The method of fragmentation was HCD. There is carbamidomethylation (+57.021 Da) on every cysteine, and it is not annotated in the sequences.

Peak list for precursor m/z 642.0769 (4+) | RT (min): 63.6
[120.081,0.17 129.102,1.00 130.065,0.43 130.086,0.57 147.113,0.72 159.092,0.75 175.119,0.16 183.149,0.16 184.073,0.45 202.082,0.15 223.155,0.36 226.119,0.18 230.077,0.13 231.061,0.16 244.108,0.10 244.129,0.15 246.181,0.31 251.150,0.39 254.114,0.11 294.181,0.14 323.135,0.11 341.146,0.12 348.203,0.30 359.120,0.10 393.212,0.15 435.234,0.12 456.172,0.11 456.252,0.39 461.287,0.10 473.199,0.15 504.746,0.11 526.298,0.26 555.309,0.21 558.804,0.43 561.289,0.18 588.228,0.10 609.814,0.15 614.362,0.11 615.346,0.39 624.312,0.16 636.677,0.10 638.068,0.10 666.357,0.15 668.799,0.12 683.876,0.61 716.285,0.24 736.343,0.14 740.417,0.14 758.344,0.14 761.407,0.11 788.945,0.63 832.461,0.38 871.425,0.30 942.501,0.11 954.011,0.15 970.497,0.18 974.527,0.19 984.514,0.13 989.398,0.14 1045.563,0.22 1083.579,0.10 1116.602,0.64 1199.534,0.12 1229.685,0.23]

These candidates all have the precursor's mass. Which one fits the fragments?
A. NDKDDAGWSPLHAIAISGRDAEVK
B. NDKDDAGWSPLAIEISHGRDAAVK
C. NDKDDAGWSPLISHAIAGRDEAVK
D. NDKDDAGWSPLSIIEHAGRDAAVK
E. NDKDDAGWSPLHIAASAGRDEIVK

Answer: E
The number of matched b and y ions is 22 for A, 16 for B, 17 for C, 16 for D and 24 for E.

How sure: very strong, 99%
Fragment matches: 129.102: y1-H2O, 130.086: y1-NH3, 147.113: y1, 159.092: imm W, 202.082: a2, 223.155: int(LH-CO), 230.077: b2, 231.061: int(DD), 244.108: int(GW), 244.129: int(DK), 246.181: y2, 251.150: int(LH), 341.146: b3-NH3, 348.203: int(PLH), 359.120: int(DDAG), 435.234: int(SPLH), 456.172: b4-NH3, 456.252: y13^3+, 461.287: int(PLHI), 473.199: b4, 526.298: y15^3+, 555.309: y16^3+, 558.804: y11^2+, 588.228: b5, 615.346: y12^2+, 668.799: b12^2+, 683.876: y13^2+, 716.285: b7, 736.343: b21^3+, 740.417: y14^2+, 788.945: y15^2+, 832.461: y16^2+, 954.011: y18^2+, 974.527: y9, 989.398: b9, 1045.563: y10, 1116.602: y11, 1199.534: b11, 1229.685: y12